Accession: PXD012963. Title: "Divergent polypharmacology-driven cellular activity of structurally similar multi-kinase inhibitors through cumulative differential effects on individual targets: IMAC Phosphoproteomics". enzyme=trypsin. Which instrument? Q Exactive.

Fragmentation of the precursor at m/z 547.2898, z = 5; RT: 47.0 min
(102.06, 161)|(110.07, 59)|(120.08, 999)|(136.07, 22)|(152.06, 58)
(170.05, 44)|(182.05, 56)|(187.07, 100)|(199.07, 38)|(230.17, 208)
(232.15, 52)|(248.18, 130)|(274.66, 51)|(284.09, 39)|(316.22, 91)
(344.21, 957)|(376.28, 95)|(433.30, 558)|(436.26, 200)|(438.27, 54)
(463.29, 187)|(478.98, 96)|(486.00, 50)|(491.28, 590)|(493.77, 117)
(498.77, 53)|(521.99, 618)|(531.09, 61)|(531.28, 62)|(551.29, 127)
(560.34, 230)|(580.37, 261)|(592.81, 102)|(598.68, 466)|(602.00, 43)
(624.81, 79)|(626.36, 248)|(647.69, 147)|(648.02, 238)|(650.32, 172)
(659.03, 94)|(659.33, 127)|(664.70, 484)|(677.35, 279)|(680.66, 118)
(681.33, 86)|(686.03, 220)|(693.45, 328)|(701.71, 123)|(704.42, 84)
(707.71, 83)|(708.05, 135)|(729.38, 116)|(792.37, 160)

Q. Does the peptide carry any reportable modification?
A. Yes. Present: a TMT 6/10/11-plex tag on the N-terminus, oxidation on M6, a TMT 6/10/11-plex tag on K12 and a TMT 6/10/11-plex tag on K17.

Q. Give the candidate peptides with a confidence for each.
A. [TMT6plex]-NFGEDM[Oxidation]DDERLK[TMT6plex]DLFGK[TMT6plex] (almost certain, 99%)

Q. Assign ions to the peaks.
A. 102.06 (Imm-E), 120.08 (Imm-F), 187.07 (internal-GE), 230.17 (whole tag), 316.22 (a1), 344.21 (b1), 376.28 (y1), 433.30 (y2), 463.29 (a2), 478.98 (y8³⁺), 491.28 (b2), 521.99 (y9³⁺), 531.28 (b3-NH3), 560.34 (y10³⁺), 580.37 (y3), 598.68 (y11³⁺), 647.69 (y12³⁺), 648.02 (y12³⁺+i), 659.33 (b4-H2O), 677.35 (b4), 680.66 (b13³⁺), 686.03 (y13³⁺), 693.45 (y4), 792.37 (b5)

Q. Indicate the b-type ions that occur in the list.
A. b1, b2, b4, b5 and b13.